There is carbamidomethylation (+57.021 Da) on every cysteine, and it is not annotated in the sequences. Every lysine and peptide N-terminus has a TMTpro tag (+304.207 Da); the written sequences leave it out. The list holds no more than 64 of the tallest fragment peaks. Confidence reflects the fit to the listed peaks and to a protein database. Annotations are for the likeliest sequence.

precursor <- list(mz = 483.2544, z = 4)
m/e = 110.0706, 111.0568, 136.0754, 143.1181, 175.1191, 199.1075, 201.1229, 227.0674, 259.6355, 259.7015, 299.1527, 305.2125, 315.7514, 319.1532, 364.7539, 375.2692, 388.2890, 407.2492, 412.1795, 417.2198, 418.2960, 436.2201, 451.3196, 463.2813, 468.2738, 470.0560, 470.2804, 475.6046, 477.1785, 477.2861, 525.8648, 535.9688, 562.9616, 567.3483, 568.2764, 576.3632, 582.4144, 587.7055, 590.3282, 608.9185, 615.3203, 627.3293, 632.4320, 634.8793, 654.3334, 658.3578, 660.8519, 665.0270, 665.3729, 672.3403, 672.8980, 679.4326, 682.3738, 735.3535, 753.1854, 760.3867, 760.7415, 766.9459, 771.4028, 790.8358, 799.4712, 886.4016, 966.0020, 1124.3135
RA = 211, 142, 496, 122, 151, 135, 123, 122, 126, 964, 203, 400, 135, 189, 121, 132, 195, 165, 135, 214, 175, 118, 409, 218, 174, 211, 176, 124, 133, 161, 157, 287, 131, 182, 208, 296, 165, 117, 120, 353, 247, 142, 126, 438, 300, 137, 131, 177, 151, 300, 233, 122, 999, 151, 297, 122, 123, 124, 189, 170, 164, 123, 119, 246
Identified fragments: 136.0754 imm Y, 175.1191 y_1, 259.6355 y_4++, 305.2125 intact tag, 417.2198 y_3, 468.2738 b_1, 567.3483 b_2, 568.2764 y_11++, 615.3203 y_5, 654.3334 y_6-H2O, 672.3403 y_6, 682.3738 b_3, 771.4028 y_7
Candidate sequences:
1) YVDLGGSYVGPTQNR, almost certain
PTMs: only the fixed ones | Molecular formula: C79[13C]7H133N21[15N]2O27 | Mass error: -1.6 ppm | Matched intensity: 29% | Bonds covered: 10 of 14 | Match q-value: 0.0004 | Protein: Amine oxidase [flavin-containing] B (MAOB, P27338) | Measured neutral mass: 1928.988 Da | Residues the ladder does not order: G5-Y8, Q13-N14

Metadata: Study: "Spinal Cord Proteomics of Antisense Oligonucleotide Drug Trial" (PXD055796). Sample organism: Homo sapiens. The peptides result from digestion with trypsin. Spectra were recorded on Orbitrap Astral using HCD fragmentation.